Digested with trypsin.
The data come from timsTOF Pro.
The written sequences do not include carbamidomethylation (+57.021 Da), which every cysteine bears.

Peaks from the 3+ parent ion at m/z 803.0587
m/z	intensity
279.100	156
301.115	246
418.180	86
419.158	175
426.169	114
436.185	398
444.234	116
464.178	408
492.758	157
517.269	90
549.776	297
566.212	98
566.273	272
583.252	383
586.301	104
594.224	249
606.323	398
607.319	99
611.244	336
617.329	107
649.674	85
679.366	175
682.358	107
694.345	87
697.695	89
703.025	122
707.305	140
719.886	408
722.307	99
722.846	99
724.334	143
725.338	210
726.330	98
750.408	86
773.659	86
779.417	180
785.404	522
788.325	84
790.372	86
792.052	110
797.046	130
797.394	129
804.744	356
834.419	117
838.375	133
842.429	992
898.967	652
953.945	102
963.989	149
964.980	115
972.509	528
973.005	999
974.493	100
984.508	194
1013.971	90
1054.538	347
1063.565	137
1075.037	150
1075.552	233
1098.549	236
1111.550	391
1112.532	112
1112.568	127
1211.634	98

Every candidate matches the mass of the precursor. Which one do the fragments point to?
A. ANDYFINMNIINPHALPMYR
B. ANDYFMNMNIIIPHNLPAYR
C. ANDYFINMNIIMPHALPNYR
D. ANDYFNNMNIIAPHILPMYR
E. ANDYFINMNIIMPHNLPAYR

ANDYFINMNIINPHALPMYR, labeled A.

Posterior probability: 99%
Peak assignments: y16++ isotope at 973.005, y14++ at 842.429, y15++ at 898.967, y16++ at 972.509, y13++ at 785.404, b4 at 464.178, y12++ at 719.886, a4 at 436.185, y10++ at 606.323, y18++ at 1111.550, a5 at 583.252, b5 at 611.244, y9++ at 549.776, y4 at 566.273, b5-NH3 at 594.224, b3 at 301.115, y9 at 1098.549, y8 at 984.508, y5 at 679.366, y8++ at 492.758, DY internal at 279.100, y16-NH3++ at 963.989, b6 at 724.334, b6-NH3 at 707.305, b7 at 838.375, precursor-H2O+++ at 797.046, precursor-NH3+++ at 797.394, y17+++ at 703.025, y7++ at 444.234, DYF internal at 426.169, y10 at 1211.634, y6 at 750.408